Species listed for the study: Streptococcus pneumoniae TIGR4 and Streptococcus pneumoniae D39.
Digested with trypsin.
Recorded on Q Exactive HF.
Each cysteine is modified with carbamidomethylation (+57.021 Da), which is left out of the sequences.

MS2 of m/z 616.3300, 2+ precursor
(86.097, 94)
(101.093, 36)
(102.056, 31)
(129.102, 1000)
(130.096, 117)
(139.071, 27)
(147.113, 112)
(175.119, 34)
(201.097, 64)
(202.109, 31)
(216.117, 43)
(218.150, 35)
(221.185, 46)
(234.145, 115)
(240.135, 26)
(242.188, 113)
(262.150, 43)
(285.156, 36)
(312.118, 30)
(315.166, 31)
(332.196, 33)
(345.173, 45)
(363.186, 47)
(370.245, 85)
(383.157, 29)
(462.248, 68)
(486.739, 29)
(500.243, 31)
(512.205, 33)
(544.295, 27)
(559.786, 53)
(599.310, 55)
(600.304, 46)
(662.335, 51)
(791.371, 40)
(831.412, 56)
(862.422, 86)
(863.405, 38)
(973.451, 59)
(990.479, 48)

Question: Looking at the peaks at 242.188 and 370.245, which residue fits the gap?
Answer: Spacing 128.057 -> glutamine (Q), residue mass 128.059.

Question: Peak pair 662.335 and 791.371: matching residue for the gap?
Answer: The two peaks differ by 129.036; this matches glutamate (E), residue mass 129.043.

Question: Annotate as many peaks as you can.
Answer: 147.113 -> y1+ +K, 234.145 -> y2+ +S, 363.186 -> y3+ +E, 462.248 -> y4+ +V, 662.335 -> y6+ +AE, 791.371 -> y7+ +E, 862.422 -> y8+ +A, 990.479 -> y9+ +Q, 559.786 -> y10++ +K, 242.188 -> b2+ +IK, 370.245 -> b3+ +Q, 129.102 -> y1-H2O+, 345.173 -> y3-H2O+, 973.451 -> y9-NH3+, 486.739 -> y9-H2O++, 86.097 -> imm(L/I), 102.056 -> imm(E)

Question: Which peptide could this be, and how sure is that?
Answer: IKQAEAEVESK [0.99]